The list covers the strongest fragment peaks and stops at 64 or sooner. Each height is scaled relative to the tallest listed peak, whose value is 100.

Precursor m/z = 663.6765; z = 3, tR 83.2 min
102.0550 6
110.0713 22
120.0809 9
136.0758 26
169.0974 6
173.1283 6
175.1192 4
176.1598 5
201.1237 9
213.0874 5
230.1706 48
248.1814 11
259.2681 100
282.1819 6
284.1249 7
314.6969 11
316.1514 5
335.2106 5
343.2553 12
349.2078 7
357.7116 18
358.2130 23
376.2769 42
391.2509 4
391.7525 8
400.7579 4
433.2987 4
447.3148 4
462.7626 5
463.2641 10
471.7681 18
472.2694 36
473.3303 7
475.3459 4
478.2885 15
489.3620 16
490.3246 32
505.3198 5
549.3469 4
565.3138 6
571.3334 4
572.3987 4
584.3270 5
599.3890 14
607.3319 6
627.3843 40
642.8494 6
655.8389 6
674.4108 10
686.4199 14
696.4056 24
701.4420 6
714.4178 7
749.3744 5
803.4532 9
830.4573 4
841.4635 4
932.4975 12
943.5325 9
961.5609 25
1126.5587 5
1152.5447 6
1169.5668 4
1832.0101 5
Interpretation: [+229.1629]-TFPVEEYEEM[+15.9949]LK[+229.1629], probability 90%
Modified residues: a TMT 6/10/11-plex tag on the N-terminus, oxidation on M10 and a TMT 6/10/11-plex tag on K12; Monoisotopic mass: 1988.0218 Da; Mass error: -7.1 ppm; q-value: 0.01; Taxon: Bacillus subtilis; Neutral mass: 1988.008 Da; Stretches of unproven order: T1-F2, P3-V4, Y7-M10
Peak assignments:
| m/z | ion |
|---|---|
| 376.2769 | y1 |
| 489.3620 | y2 |
| 478.2885 | b2 |
| 674.4108 | b4 |
| 803.4532 | b5 |
| 932.4975 | b6 |
| 572.3987 | y3-CH4SO |
| 701.4420 | y4-CH4SO |
| 1169.5668 | y7-NH3 |
| 102.0550 | imm. E |
| 120.0809 | imm. F |
| 136.0758 | imm. Y |
| 230.1706 | tag ion |

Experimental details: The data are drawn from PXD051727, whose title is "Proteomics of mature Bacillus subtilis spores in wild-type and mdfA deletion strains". Species of origin: Bacillus subtilis PY79. Experimental condition: strain: PY79; material: mature spores; extract: high pH reversed-phase peptide fraction; fraction: 3. The proteins were cleaved with trypsin. MS instrument: Orbitrap Fusion.